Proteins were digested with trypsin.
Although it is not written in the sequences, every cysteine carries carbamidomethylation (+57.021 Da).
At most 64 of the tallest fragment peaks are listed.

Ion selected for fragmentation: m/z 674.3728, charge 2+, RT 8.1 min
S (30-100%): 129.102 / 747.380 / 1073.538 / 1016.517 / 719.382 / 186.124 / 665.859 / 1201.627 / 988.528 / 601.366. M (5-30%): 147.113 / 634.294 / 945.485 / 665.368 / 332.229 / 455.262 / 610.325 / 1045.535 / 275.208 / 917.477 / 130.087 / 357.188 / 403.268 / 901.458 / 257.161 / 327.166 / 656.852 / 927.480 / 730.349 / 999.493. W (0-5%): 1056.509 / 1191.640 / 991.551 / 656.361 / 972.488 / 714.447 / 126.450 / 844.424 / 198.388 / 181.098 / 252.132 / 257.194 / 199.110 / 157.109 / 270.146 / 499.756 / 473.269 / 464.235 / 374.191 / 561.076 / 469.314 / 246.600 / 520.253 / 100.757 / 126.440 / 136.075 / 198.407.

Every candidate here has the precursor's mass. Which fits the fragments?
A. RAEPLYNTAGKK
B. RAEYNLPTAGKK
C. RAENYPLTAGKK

Candidate B.

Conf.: 0.99
Explained peaks: 129.10: y1-H2O | 130.09: y1-NH3 | 136.08: Imm-Y | 147.11: y1 | 181.10: internal-PT-H2O | 186.12: internal-GK | 199.11: internal-PT | 252.13: internal-PTA-H2O | 257.16: internal-AGK | 270.15: internal-PTA | 275.21: y2 | 327.17: internal-PTAG | 332.23: y3 | 357.19: b3 | 374.19: b6++ | 403.27: y4 | 455.26: internal-PTAGK | 464.24: b8-H2O++ | 499.76: b9-H2O++ | 520.25: b4 | 601.37: y6 | 634.29: b5 | 665.37: parent-H2O++ | 665.86: parent-NH3++ | 714.45: y7 | 719.38: a6 | 730.35: b6-NH3 | 747.38: b6 | 844.42: b7 | 927.48: b8-H2O | 945.49: b8 | 988.53: a9 | 991.55: y9 | 999.49: b9-NH3 | 1016.52: b9 | 1056.51: b10-NH3 | 1073.54: b10 | 1191.64: y11 | 1201.63: b11